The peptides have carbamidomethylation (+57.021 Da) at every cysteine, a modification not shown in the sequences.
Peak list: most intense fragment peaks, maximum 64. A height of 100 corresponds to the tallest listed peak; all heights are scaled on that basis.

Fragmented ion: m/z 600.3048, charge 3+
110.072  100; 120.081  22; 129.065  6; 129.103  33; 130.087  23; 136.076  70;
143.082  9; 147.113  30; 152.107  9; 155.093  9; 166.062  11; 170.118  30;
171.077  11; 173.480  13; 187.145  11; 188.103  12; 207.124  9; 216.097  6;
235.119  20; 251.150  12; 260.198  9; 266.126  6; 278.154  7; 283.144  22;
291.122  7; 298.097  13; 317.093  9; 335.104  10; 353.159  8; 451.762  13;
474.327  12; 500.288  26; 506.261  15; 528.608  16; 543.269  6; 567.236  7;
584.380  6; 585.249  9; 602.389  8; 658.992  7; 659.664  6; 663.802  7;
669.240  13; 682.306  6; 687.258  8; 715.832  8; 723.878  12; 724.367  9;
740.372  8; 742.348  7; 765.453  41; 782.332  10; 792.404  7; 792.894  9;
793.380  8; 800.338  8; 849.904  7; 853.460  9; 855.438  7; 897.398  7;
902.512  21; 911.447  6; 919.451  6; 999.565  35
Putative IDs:
1) NTHCSSLPHYQK[hydroxyisobutyryl]LK: highly likely
Elemental formula: C78H123N23O24S
Error: +5.2 ppm
Cleavages seen: 10 of 13
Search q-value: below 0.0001
Annotation: 110.072 (imm. H); 136.076 (imm. Y); 765.453 (y(5)); 999.565 (y(7)); 129.103 (y(1)-H2O); 147.113 (y(1)); 500.288 (y(7)^2+); 130.087 (y(1)-NH3); 902.512 (y(6)); 235.119 (int. PH); 528.608 (y(12)^3+); 506.261 (int. YQK[hydroxyisobutyryl]); 451.762 (y(6)^2+); 298.097 (int. HC); 669.240 (b(6)-H2O); 188.103 (a(2)); 723.878 (y(11)^2+); 474.327 (y(3)); 782.332 (b(7)-H2O); 335.104 (int. CSS); 207.124 (int. PH-CO); 260.198 (y(2)); 853.460 (int. PHYQK[hydroxyisobutyryl]L); 317.093 (int. CSS-H2O); 602.389 (y(4)); 800.338 (b(7)); 353.159 (b(3)); 687.258 (b(6)); 740.372 (int. PHYQK[hydroxyisobutyryl]); 897.398 (b(8)); 792.404 (y(12)^2+); 584.380 (y(4)-H2O); 216.097 (b(2))

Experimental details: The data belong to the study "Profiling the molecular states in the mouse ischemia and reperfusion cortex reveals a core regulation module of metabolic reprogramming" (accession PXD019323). Species of origin: Mus musculus. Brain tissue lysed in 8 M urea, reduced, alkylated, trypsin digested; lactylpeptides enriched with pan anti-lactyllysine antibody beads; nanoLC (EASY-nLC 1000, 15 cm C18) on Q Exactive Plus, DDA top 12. Digestion: trypsin. Fragmentation: HCD; instrument: Q Exactive Plus.